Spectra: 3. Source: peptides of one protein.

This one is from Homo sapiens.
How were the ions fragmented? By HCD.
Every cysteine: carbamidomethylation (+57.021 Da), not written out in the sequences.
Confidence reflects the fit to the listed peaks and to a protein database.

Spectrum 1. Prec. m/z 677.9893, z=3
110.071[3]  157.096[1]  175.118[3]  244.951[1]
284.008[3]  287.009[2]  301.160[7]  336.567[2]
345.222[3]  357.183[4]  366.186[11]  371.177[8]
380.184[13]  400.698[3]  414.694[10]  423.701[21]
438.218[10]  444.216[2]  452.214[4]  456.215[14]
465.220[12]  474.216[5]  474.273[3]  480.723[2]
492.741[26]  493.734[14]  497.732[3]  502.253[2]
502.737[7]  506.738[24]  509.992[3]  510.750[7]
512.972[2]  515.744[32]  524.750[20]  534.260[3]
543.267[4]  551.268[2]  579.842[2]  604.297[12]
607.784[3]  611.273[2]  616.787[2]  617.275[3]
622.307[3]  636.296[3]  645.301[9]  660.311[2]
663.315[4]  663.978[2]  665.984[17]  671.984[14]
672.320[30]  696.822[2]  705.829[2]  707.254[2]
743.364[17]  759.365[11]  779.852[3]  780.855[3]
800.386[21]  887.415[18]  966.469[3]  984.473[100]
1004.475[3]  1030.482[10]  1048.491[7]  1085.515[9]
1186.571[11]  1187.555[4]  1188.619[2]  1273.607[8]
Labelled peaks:
984.473: y10
515.744: b10-H2O^2
672.320: precursor-NH3^3
492.741: y10^2
423.701: b8^2
800.386: y8
524.750: b10^2
887.415: y9
743.364: y7
671.984: precursor-H2O^3
380.184: b7^2
465.220: b9-H2O^2
604.297: b6-H2O
759.365: b7
1186.571: y12
438.218: b4
1030.482: b10-H2O
414.694: b8-H2O^2
1085.515: y11
645.301: b13^2
371.177: b7-H2O^2
1273.607: y13
301.160: b3
1048.491: b10
474.216: b9^2
543.267: y11^2
622.307: b6
110.071: H immonium
966.469: y10-H2O
474.273: y4
779.852: b16^2
636.296: b13-H2O^2
400.698: y8^2
175.118: y1
534.260: y11-H2O^2
607.784: b12-H2O^2
345.222: y3
696.822: y14-H2O^2
705.829: y14^2
616.787: b12^2
611.273: int. PSHSTT
444.216: y9^2
Candidates, best first: {"SGRHPSHSTTPSGPGDEVAR": 0.99}

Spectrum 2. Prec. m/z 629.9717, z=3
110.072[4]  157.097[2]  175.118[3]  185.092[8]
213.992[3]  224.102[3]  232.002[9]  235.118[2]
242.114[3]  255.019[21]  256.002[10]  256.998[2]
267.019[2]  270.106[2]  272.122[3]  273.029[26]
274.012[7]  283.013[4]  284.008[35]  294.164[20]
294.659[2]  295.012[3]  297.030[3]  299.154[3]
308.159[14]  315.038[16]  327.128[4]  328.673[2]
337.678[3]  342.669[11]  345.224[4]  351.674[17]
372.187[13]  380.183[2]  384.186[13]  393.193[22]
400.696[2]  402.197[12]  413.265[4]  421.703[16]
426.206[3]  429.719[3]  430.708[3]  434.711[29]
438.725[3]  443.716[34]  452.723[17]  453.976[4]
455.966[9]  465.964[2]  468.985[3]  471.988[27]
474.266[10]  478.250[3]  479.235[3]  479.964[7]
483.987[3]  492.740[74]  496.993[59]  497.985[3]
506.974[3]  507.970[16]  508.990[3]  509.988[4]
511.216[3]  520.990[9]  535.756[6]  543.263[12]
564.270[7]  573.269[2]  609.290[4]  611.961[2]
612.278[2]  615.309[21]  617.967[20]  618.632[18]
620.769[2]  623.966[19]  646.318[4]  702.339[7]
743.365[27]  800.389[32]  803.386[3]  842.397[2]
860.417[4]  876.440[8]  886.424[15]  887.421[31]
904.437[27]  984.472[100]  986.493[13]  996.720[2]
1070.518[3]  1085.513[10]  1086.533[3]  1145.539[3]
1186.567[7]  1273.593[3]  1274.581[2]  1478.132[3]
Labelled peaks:
984.472: y10
492.740: y10^2
443.716: b8-H2O^2
800.389: y8
887.421: y9
743.365: y7
904.437: b8
393.193: b7-H2O^2
615.309: b5
294.164: b2
623.966: precursor-H2O^3
452.723: b8^2
351.674: b6^2
886.424: b8-H2O
308.159: b5^2
372.187: y7^2
402.197: b7^2
543.263: y11^2
342.669: b6-H2O^2
1085.513: y11
474.266: y4
185.092: int. PS
876.440: a8
1186.567: y12
564.270: b11-H2O^2
702.339: b6
535.756: b10-H2O^2
110.072: H immonium
646.318: y6
327.128: int. GPGD
345.224: y3
803.386: b7
299.154: b5-H2O^2
1273.593: y13
242.114: int. PSG
478.250: b4
1145.539: b11
175.118: y1
511.216: int. PSGPGD
1070.518: b10-H2O
224.102: int. PSG-H2O
235.118: int. HP
270.106: int. PGD
573.269: b11^2
157.097: int. PS-CO
400.696: y8^2
Candidates, best first: {"RHPSHSTTPSGPGDEVAR": 0.99}

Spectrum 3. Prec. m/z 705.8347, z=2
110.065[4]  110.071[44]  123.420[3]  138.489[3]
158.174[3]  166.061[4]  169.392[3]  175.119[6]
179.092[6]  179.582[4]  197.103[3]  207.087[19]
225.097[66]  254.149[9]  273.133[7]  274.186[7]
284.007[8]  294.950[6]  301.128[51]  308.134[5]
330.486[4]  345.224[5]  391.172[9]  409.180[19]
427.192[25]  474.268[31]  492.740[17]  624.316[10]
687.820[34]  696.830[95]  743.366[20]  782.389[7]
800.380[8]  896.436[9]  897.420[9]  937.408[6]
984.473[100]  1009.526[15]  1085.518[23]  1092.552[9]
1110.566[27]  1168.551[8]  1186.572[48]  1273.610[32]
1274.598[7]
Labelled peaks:
984.473: y10
696.830: precursor-H2O^2
225.097: b2
1186.572: y12
110.071: H immonium
1273.610: y13
474.268: y4
427.192: b4
1085.518: y11
743.366: y7
409.180: b4-H2O
207.087: b2-H2O
492.740: y10^2
1168.551: y12-H2O
800.380: y8
937.408: b10
175.119: y1
345.224: y3
308.134: b3-H2O
197.103: a2
Candidates, best first: {"HSTTPSGPGDEVAR": 0.99}

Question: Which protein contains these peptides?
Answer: Arfaptin-2 (ARFIP2, P53365).

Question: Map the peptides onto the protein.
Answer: SGRHPSHSTTPSGPGDEVAR (67-86), RHPSHSTTPSGPGDEVAR (69-86), HSTTPSGPGDEVAR (73-86).

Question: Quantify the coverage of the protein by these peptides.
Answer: Sequence coverage: 20/341 residues, 6%.